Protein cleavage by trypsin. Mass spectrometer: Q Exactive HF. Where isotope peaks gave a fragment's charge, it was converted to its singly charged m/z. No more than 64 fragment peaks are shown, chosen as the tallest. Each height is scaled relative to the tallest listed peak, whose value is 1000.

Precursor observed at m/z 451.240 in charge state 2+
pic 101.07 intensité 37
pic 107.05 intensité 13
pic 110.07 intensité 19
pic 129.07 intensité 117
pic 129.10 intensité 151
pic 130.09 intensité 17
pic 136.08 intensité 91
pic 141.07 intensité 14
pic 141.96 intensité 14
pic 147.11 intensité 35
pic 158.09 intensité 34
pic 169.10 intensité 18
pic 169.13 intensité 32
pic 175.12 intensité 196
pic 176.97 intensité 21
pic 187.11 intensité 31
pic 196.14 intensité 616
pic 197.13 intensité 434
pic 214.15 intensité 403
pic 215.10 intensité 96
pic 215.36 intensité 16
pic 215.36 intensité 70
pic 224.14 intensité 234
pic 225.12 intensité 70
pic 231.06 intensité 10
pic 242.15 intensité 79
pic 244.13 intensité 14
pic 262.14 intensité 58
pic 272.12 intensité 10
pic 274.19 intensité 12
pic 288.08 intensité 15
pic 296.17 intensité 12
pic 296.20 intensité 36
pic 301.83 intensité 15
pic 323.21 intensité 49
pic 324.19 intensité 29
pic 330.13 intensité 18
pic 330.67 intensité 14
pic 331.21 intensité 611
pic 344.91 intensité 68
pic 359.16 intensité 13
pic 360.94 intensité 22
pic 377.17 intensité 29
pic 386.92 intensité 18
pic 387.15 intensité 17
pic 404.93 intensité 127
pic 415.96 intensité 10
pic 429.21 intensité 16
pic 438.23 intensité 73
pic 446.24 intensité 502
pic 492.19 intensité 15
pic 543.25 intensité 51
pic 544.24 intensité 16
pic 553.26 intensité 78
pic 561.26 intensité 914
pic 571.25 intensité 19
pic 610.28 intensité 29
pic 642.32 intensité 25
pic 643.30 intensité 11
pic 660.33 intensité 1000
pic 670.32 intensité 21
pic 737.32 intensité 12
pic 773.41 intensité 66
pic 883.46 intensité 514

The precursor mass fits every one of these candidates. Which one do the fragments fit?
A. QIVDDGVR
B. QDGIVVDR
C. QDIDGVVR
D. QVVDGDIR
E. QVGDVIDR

Selected: A, QIVDDGVR. Matched b and y fragment ions: 9 for A, 2 for B, 3 for C, 2 for D and 2 for E.

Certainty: very high
Matched peaks:
* 101.07 = a1
* 158.09 = y1-NH3
* 175.12 = y1
* 187.11 = int VD-CO
* 214.15 = a2
* 215.10 = int VD
* 224.14 = b2-H2O
* 225.12 = b2-NH3
* 231.06 = int DD
* 242.15 = b2
* 272.12 = int DGV
* 274.19 = y2
* 288.08 = int DDG
* 323.21 = b3-H2O
* 324.19 = b3-NH3
* 330.13 = int VDD
* 330.67 = y6++
* 331.21 = y3
* 387.15 = int VDDG
* 429.21 = y4-NH3
* 438.23 = b4-H2O
* 446.24 = y4
* 543.25 = y5-H2O
* 544.24 = y5-NH3
* 553.26 = b5-H2O
* 561.26 = y5
* 610.28 = b6-H2O
* 642.32 = y6-H2O
* 643.30 = y6-NH3
* 660.33 = y6
* 773.41 = y7